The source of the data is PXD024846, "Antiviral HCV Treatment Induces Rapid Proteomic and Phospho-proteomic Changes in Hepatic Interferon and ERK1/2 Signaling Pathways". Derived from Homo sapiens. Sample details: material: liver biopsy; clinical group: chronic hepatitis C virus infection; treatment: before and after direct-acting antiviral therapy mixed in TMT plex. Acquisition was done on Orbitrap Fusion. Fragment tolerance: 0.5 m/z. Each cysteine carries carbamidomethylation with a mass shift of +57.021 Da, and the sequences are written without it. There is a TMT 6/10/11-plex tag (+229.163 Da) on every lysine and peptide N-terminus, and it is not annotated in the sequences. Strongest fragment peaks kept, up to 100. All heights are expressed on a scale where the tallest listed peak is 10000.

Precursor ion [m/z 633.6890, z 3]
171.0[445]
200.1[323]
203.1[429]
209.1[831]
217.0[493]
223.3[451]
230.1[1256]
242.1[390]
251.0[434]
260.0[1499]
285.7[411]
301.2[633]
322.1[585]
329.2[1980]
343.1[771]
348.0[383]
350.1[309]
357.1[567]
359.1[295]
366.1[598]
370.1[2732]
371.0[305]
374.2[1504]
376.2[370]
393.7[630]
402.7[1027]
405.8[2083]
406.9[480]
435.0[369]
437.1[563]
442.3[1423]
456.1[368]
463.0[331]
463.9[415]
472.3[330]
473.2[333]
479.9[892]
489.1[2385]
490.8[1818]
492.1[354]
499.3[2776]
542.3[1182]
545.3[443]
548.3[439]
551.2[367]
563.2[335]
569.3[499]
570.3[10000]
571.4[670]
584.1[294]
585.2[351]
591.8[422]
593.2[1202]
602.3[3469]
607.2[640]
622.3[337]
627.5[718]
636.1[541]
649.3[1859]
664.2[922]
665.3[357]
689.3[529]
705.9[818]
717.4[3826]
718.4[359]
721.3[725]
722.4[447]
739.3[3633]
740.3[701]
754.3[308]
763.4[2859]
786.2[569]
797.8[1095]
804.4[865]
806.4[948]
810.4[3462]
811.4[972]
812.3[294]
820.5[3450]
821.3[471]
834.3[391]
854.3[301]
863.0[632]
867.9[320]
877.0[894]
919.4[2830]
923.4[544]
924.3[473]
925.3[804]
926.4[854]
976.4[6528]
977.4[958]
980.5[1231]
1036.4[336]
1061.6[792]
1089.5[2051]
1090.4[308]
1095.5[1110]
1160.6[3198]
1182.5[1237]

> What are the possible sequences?
LFQVSERAS(ph)PVK
Confidence in the match: good, 90%

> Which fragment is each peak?
343.1 (b1+), 370.1 (y4++), 376.2 (y1+), 402.7 (b5++), 405.8 (y5++), 472.3 (b2-H2O+), 499.3 (y7-H3PO4++), 545.3 (b7++), 548.3 (y7++), 591.8 (y8++), 664.2 (b9++ or b10-H3PO4++), 717.4 (b4+), 718.4 (b4+ 13C), 739.3 (y4+), 740.3 (y4+ 13C), 804.4 (b5+), 810.4 (y5+), 811.4 (y5+ 13C), 1089.5 (b7+), 1090.4 (b7+ 13C), 1095.5 (y7+), 1160.6 (b8+), 1182.5 (y8+)

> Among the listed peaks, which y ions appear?
y1, y4, y5, y7 and y8.

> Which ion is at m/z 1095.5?
Assignment for m/z 1095.5: y7+, i.e. the last 7 residues (ERASPVK), charge 1+.

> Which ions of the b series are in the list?
b1, b4, b5, b7 and b8.

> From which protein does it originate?
Protein FAM124B (FAM124B, Q9H5Z6), residues 41 to 52.